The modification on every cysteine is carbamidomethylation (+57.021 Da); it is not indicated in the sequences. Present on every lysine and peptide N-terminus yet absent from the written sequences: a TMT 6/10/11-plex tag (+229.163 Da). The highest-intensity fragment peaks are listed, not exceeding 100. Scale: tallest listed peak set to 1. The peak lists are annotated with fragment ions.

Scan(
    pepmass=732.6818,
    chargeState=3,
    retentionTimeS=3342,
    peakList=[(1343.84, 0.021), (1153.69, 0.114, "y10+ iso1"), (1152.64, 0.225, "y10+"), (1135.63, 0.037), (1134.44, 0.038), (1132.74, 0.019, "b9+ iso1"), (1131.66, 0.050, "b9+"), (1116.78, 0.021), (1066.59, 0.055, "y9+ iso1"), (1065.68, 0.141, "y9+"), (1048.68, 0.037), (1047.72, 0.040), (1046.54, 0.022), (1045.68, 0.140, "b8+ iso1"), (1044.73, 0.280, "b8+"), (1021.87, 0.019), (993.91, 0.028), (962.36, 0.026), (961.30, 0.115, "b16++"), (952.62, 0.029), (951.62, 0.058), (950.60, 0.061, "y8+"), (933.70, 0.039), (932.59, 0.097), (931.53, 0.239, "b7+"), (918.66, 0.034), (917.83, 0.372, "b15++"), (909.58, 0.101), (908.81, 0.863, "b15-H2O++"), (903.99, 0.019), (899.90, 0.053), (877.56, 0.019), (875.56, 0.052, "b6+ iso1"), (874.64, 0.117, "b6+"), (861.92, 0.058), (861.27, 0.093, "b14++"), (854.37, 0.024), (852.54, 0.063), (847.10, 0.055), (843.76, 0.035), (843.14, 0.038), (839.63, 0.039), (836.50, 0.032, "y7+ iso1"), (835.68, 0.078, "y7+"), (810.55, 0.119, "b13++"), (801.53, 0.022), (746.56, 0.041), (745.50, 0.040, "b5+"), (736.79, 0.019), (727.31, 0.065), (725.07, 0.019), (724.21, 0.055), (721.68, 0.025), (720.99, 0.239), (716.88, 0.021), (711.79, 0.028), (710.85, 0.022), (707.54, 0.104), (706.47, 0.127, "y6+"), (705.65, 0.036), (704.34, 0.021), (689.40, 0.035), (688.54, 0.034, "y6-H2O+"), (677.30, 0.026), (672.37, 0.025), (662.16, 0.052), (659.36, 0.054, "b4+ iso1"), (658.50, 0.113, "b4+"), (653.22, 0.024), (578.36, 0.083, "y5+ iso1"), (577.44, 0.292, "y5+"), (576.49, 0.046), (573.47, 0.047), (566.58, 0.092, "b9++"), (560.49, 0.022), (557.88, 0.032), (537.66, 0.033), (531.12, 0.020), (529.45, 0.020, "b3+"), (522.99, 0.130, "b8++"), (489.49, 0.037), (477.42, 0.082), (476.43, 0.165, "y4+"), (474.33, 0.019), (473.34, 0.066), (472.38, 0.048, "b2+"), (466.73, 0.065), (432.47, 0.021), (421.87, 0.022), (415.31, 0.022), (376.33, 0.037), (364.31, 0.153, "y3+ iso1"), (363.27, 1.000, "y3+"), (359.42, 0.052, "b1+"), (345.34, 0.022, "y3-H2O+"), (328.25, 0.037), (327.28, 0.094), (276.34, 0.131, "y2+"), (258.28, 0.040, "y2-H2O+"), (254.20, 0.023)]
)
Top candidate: ELGESEGLSDDEETISTR (confidence 99%)
Modified residues: only the fixed ones; Chemical formula: C86[13C]4H147N22[15N]O40; Mass error: -2.0 ppm; Cleavages seen: 16 of 17; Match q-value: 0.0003; Neutral mass: 2195.024 Da

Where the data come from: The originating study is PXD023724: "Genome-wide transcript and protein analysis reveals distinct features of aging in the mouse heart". In terms of species, the sample is from Mus musculus. Sample conditions: strain: Diversity Outbred; material: heart; mixed in run: 10 mice of ages 6, 12 and 18 months, both sexes. Proteins were digested with trypsin. The fragmentation method was CID, and the measurements were made on Orbitrap Fusion. Fragment tolerance: 0.5 m/z.